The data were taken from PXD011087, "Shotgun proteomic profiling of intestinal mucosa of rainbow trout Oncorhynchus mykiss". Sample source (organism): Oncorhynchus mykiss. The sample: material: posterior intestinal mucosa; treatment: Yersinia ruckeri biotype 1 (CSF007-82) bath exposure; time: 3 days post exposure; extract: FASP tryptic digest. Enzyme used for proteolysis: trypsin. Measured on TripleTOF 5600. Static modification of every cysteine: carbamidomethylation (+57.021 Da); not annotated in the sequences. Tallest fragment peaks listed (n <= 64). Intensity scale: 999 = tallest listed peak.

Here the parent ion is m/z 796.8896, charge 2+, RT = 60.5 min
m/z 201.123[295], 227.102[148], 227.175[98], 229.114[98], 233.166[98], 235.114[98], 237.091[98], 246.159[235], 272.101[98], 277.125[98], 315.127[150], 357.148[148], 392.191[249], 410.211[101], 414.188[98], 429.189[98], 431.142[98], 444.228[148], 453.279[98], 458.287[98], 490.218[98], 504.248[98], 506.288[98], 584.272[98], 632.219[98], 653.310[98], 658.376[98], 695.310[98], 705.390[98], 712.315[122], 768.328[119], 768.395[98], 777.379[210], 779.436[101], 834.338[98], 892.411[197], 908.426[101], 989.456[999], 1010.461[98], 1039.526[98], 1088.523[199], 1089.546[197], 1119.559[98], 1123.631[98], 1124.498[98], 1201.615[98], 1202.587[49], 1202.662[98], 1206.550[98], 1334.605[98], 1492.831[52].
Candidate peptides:
  DIYLVPDSSLEDAR (99%)
PTMs: none; Elemental formula: C69H109N17O26; Monoisotopic mass: 1591.7730 Da; Cleavages seen: 8 of 13; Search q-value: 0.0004; From protein: protein deglycase (LOC110528021, A0A060VNW3); Position in protein: 49-62; Taxon: Oncorhynchus mykiss; Neutral mass: 1591.765 Da
Ions assigned: 201.123 a2; 229.114 b2; 246.159 y2; 490.218 y4; 777.379 y7; 892.411 y8; 989.456 y9; 1088.523 y10; 1201.615 y11